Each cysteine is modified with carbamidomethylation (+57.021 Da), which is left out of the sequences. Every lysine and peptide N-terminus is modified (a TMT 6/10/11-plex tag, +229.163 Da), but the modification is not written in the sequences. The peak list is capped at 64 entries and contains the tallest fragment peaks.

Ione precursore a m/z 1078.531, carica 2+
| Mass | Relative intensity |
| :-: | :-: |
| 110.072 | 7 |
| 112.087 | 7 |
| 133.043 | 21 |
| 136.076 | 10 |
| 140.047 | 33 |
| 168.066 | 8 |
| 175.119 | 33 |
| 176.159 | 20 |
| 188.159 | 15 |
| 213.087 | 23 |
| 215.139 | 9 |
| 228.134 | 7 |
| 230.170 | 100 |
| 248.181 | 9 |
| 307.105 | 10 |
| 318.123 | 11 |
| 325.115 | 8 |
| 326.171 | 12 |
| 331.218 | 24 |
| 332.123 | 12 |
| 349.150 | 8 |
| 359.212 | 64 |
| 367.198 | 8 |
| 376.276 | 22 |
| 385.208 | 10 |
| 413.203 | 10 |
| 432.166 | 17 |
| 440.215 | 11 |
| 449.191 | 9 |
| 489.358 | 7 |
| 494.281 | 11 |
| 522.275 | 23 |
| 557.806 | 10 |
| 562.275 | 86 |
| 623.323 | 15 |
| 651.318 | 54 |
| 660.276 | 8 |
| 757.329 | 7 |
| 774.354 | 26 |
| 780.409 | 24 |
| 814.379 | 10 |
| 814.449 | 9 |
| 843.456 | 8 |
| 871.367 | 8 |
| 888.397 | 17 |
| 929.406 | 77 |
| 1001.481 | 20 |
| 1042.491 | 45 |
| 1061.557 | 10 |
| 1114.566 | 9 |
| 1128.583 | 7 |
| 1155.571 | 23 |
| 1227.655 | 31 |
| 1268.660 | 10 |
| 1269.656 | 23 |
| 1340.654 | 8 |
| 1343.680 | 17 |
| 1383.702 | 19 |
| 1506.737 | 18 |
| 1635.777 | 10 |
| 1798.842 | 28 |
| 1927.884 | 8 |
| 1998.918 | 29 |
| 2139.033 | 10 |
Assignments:
175.119,y1+ +R
449.191,y3+ +NC
562.275,y4+ +I
774.354,y6+ +PD
888.397,y7+ +N
1001.481,y8+ +L
1114.566,y9+ +I
1227.655,y10+ +L
359.212,b1+ +E
522.275,b2+ +Y
651.318,b3+ +E
814.379,b4+ +Y
929.406,b5+ +D
1042.491,b6+ +L
1155.571,b7+ +I
1268.660,b8+ +L
318.123,y2-NH3+
432.166,y3-NH3+
660.276,y5-NH3+
757.329,y6-NH3+
871.367,y7-NH3+
331.218,a1+
494.281,a2+
623.323,a3+
213.087,int. PD
228.134,int. LN
326.171,int. PDI
440.215,int. LNPD
112.087,immonium R-NH3
133.043,immonium C(cam)
136.076,immonium Y
230.170,intact tag
Proposed peptide: EYEYDLILNPDINCR - firm, 99%
Molecular formula: C92[13C]4H147N22[15N]O31S; Cleavages seen: 12 of 14; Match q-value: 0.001; Order not shown by the fragments: P10-D11, N13-C14

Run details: The material is from Nematostella vectensis. Sample details: material: decellularized mesoglea (extracellular matrix). Protease: trypsin. Which instrument? Q Exactive.